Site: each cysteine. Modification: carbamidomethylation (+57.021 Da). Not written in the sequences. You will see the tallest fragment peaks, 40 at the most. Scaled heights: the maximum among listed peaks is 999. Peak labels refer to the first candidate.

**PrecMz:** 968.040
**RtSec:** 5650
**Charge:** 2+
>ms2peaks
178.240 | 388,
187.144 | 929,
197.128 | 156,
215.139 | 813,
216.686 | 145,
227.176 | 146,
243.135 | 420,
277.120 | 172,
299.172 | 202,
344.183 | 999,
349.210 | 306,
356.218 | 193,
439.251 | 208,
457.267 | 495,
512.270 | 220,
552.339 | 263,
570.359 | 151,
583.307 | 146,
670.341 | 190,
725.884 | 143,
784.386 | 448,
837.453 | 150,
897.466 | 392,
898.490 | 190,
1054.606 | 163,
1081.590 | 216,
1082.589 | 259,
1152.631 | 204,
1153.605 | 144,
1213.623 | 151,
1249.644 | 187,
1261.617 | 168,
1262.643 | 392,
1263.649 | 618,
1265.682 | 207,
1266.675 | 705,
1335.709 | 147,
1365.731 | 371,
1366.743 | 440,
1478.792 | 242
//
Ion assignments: 187.144 a2 | 197.128 b2-H2O | 215.139 b2 | 227.176 internal-LL | 243.135 internal-LE | 299.172 internal-NAI | 344.183 b3 | 349.210 y3 | 356.218 internal-LEL | 439.251 b4-H2O | 457.267 b4 | 512.270 y4 | 552.339 b5-H2O | 570.359 b5 | 583.307 y5 | 670.341 y6 | 784.386 y7 | 897.466 y8 | 1081.590 y10 | 1082.589 y10 isotope | 1152.631 y11 | 1249.644 y12-NH3 | 1266.675 y12 | 1365.731 y13 | 1366.743 y13 isotope
Peptide call: TLELLVNAIAINSAYTTK
Confidence in the match: 99%
Molecular formula: C87H147N21O28
Backbone bonds with an ion: 13 of 17
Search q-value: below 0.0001
From protein: Plasma membrane calcium-transporting ATPase 2 (Atp2b2, Q9R0K7)
Taxon: Mus musculus
Order taken from the database: T1-L2, I9-A10, T16-K18

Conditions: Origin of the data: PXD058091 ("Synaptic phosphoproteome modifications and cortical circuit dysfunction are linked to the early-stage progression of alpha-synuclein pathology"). The sample was taken from Mus musculus. Sample details: strain: C57; material: sensorimotor cortex homogenate; treatment: alpha-synuclein preformed fibrils; time: 3 months post-injection; extract: phosphopeptide enrichment (PolyMAC). Digestion of the proteins employed trypsin. Fragmentation was carried out by HCD, with Orbitrap Fusion Lumos as the instrument.